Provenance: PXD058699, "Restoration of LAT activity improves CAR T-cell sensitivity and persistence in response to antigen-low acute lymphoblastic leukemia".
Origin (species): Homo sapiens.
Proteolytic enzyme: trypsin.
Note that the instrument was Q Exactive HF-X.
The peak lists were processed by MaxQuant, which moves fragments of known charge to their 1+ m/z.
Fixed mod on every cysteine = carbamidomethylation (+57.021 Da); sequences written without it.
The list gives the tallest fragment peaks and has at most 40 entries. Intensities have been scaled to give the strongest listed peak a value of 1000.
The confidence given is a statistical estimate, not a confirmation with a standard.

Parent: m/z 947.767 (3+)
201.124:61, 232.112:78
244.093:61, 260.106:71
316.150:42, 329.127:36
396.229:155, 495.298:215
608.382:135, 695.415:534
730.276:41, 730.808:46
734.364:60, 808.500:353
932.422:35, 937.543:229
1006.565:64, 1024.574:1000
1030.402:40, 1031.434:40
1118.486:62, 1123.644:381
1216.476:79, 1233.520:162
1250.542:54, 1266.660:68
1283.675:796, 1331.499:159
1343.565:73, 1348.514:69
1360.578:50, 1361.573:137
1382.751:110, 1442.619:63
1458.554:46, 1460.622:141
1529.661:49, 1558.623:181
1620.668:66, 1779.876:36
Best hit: SLDNK[+4.0251]GDT[+79.9663]DGEDQVCVSEISIVTNR[+6.0201] (almost certain)
PTMs: a SILAC label on K5, phosphorylation on T8 and a heavy SILAC label on R25 | Formula: C104[13C]6H180[2H]4N33O50PS | Calculated monoisotopic mass: 2840.2780 Da | From protein: Aftiphilin (AFTPH, Q6ULP2) | Location: 284-308 | Species: Homo sapiens | Stretches of unproven order: S1-L2, N4-D7, T8-D9, G10-E11, T23-R25
Peak assignments:
* 396.229 = y3
* 495.298 = y4
* 608.382 = y5
* 695.415 = y6
* 808.500 = y7
* 937.543 = y8
* 1024.574 = y9
* 1123.644 = y10
* 1283.675 = y11
* 1382.751 = y12
* 201.124 = b2
* 316.150 = b3
* 734.364 = b7
* 1030.402 = b9
* 1216.476 = b11
* 1331.499 = b12
* 730.276 = b13^2
* 1558.623 = b14
* 1006.565 = y9-H2O
* 932.422 = b9-H3PO4
* 1118.486 = b11-H3PO4
* 1233.520 = b12-H3PO4
* 1361.573 = b13-H3PO4
* 1620.668 = b15-H3PO4
* 232.112 = internal VC-CO
* 244.093 = internal DQ
* 260.106 = internal VC